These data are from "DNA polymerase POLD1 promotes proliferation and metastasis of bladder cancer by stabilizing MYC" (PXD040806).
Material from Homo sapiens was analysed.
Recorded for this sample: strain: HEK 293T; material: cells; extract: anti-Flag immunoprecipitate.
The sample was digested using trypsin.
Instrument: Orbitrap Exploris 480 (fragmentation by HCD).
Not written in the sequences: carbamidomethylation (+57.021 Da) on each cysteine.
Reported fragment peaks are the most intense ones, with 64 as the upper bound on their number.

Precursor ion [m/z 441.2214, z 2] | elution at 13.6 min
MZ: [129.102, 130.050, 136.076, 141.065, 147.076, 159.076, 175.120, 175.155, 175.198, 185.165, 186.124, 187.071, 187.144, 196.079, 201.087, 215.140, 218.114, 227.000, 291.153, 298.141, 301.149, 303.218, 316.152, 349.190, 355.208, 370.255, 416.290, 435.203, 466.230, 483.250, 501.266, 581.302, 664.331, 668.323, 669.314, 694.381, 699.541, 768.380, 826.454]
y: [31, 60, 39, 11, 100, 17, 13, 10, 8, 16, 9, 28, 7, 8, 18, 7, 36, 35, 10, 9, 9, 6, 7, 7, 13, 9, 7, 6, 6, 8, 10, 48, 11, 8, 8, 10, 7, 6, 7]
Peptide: GKDSLYAQ
Confidence: fairly high
Modifications: none; Chemical formula: C38H60N10O14; Theoretical neutral mass: 880.4290 Da; Intensity explained: 55%; Backbone bonds with an ion: 5 of 7; Measured neutral mass: 880.428 Da; Specificity: one end was not made by the enzyme
Fragment ions: 147.076 = y1, 130.050 = y1-NH3, 581.302 = y5, 136.076 = immonium Y, 218.114 = y2, 201.087 = y2-NH3, 664.331 = b6, 501.266 = b5, 301.149 = b3, 298.141 = DSL-H2O internal, 186.124 = b2, 483.250 = b5-H2O, 316.152 = DSL internal